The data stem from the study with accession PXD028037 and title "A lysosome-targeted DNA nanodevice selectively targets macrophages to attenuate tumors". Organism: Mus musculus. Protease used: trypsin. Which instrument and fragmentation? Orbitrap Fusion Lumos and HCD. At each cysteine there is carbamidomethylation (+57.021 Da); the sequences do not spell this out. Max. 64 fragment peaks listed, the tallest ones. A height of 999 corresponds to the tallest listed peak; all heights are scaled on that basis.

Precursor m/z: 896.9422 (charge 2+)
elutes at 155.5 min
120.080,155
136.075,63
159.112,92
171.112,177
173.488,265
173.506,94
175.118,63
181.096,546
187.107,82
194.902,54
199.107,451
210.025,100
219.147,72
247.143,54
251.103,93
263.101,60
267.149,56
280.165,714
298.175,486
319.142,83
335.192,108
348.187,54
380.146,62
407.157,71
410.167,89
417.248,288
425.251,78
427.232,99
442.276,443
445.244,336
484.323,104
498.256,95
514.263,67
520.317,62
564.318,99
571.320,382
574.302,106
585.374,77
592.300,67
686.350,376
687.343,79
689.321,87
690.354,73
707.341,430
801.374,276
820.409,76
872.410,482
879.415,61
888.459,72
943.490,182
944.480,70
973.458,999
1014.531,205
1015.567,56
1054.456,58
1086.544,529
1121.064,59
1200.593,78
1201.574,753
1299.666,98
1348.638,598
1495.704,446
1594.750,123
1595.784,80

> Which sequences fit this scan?
PTVFFDITADDEPLGR
Assignment confidence: very strong
Runners-up: none close

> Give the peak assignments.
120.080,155 [F immonium]
136.075,63 [unassigned]
159.112,92 [unassigned]
171.112,177 [a2]
173.488,265 [unassigned]
173.506,94 [unassigned]
175.118,63 [y1]
181.096,546 [b2-H2O]
187.107,82 [unassigned]
194.902,54 [unassigned]
199.107,451 [b2]
210.025,100 [unassigned]
219.147,72 [int. VF-CO]
247.143,54 [int. VF]
251.103,93 [unassigned]
263.101,60 [int. FD]
267.149,56 [unassigned]
280.165,714 [b3-H2O]
298.175,486 [b3]
319.142,83 [unassigned]
335.192,108 [unassigned]
348.187,54 [unassigned]
380.146,62 [unassigned]
407.157,71 [unassigned]
410.167,89 [int. FFD]
417.248,288 [a4]
425.251,78 [y4-NH3]
427.232,99 [b4-H2O]
442.276,443 [y4]
445.244,336 [b4]
484.323,104 [unassigned]
498.256,95 [unassigned]
514.263,67 [unassigned]
520.317,62 [unassigned]
564.318,99 [unassigned]
571.320,382 [y5]
574.302,106 [b5-H2O]
585.374,77 [unassigned]
592.300,67 [unassigned]
686.350,376 [y6]
687.343,79 [unassigned]
689.321,87 [b6-H2O]
690.354,73 [unassigned]
707.341,430 [b6]
801.374,276 [y7]
820.409,76 [unassigned]
872.410,482 [y8]
879.415,61 [unassigned]
888.459,72 [unassigned]
943.490,182 [unassigned]
944.480,70 [unassigned]
973.458,999 [y9]
1014.531,205 [unassigned]
1015.567,56 [unassigned]
1054.456,58 [unassigned]
1086.544,529 [y10]
1121.064,59 [unassigned]
1200.593,78 [unassigned]
1201.574,753 [y11]
1299.666,98 [unassigned]
1348.638,598 [y12]
1495.704,446 [y13]
1594.750,123 [unassigned]
1595.784,80 [unassigned]

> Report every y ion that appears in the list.
y1, y4, y5, y6, y7, y8, y9, y10, y11, y12 and y13.

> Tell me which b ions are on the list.
b2, b3, b4 and b6.

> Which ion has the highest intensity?
m/z 973.458 is identified as y9, representing the last 9 residues (TADDEPLGR), charge 1+.